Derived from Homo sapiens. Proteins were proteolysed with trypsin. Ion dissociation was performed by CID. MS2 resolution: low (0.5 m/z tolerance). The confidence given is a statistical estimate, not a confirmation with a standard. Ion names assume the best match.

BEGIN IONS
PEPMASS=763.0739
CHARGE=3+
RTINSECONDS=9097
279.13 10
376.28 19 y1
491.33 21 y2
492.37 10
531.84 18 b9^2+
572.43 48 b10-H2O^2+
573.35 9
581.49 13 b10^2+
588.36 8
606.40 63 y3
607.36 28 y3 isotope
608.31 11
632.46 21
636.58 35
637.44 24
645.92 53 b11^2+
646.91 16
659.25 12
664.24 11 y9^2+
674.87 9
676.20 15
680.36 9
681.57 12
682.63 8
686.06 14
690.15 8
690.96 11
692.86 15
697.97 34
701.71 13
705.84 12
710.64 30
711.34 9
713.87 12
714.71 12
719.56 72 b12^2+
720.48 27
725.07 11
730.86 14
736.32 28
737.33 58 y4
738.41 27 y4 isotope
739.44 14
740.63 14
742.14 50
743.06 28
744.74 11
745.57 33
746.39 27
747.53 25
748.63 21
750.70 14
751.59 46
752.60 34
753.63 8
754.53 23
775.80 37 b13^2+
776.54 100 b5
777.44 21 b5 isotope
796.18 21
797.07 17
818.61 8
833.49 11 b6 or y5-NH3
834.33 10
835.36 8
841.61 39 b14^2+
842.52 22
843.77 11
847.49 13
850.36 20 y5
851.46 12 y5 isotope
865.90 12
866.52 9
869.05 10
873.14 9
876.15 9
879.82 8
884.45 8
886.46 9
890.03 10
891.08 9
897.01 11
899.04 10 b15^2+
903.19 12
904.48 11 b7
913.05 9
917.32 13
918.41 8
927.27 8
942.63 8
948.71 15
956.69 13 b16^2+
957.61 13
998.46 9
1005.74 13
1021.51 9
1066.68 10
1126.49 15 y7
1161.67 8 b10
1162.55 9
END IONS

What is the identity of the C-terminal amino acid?
K, lysine.

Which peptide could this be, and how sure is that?
- [TMT6plex]-AVNYVGAGTVEFIMDS[Formyl]K[TMT6plex]: 0.90